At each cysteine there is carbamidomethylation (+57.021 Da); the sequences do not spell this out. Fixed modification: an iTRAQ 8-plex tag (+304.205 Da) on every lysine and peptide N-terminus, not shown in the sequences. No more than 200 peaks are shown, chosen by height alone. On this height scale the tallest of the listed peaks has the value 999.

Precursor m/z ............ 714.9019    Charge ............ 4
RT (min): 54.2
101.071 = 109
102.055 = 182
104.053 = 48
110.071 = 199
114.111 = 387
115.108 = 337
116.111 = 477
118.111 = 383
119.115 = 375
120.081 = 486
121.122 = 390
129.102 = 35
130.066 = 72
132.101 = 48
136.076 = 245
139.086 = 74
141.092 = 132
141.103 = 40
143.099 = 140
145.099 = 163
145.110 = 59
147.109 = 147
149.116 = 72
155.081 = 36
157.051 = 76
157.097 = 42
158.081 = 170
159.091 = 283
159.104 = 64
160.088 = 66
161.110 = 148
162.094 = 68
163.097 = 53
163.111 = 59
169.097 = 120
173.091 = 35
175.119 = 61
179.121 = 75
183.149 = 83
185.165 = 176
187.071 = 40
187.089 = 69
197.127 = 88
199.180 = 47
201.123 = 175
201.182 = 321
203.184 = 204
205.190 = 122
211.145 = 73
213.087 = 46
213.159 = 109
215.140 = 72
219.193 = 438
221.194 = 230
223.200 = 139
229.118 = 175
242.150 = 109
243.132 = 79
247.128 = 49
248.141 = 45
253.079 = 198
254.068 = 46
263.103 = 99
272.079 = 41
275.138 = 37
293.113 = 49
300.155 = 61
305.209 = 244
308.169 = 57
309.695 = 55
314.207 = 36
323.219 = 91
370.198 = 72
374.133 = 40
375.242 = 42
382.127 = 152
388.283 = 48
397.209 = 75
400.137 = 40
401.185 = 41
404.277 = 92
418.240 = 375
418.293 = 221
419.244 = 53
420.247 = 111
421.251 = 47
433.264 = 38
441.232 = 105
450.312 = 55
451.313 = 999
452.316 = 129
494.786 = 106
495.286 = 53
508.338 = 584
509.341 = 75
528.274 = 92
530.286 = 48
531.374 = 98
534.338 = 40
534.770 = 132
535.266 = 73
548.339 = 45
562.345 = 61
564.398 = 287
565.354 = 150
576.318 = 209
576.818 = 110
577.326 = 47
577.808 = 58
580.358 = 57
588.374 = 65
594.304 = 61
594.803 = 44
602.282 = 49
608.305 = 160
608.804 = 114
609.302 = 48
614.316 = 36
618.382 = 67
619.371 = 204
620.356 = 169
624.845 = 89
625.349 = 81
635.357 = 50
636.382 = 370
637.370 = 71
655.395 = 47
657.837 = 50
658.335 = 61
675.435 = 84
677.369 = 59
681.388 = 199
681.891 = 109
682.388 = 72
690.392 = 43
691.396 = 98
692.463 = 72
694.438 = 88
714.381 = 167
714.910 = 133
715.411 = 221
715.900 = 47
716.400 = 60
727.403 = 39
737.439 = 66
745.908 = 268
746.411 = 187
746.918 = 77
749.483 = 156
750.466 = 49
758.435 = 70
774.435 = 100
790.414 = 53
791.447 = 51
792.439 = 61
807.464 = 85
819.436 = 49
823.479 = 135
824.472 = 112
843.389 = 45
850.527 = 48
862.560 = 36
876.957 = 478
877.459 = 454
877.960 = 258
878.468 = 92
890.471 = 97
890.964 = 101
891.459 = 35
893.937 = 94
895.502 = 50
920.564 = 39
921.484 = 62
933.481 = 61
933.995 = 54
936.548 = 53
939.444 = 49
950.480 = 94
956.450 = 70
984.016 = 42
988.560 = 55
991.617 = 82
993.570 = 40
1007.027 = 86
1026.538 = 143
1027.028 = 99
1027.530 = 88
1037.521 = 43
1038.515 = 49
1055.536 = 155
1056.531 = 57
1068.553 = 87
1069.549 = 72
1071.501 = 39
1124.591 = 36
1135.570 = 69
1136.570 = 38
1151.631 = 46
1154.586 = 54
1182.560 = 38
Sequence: VAIREDYPIEFDIADLQIK
P(correct): 0.99
Modifications: only the fixed ones; Calculated mass: 2855.5894 Da; Error: -3.8 ppm; Intensity explained: 35%; Cleavages seen: 14 of 18; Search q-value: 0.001; Species: Penaeus vannamei; Order not shown by the fragments: A2-D6
Ion assignments: y1 = 451.313, y2 = 564.398, y3 = 692.463, y5 = 920.564, y6 = 991.617, b1 = 404.277, b6 = 988.560, b6++ = 494.786, b7 = 1151.631, b7++ = 576.318, b8++ = 624.845, b9++ = 681.388, b10++ = 745.908, b11++ = 819.436, b12++ = 876.957, b13++ = 933.481, b15++ = 1026.538, y3-NH3 = 675.435, y14-NH3++ = 984.016, internal-DIA = 300.155, internal-PIEFD = 602.282, imm(Q) = 101.071, imm(E) = 102.055, imm(Y) = 136.076, cleaved tag = 305.209, reporter = 114.111, reporter = 115.108, reporter = 116.111, reporter = 118.111, reporter = 119.115, reporter = 121.122, y1 13C = 452.316, b6++ 13C = 495.286, b7++ 13C = 576.818, b8++ 13C = 625.349, b9++ 13C = 681.891, b9++ 13C2 = 682.388, b10++ 13C = 746.411, b10++ 13C2 = 746.918, b12++ 13C = 877.459, b12++ 13C2 = 877.960, b12++ 13C3 = 878.468

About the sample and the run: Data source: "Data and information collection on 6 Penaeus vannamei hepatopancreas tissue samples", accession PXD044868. The sample derives from Penaeus vannamei. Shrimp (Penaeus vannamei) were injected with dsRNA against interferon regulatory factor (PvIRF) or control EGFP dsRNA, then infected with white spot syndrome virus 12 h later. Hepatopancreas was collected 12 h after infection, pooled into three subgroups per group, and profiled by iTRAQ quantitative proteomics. Sample conditions: material: hepatopancreas; treatment: white spot syndrome virus infection; time: 12 h post infection. Cleavage enzyme: trypsin. Run on Q Exactive HF.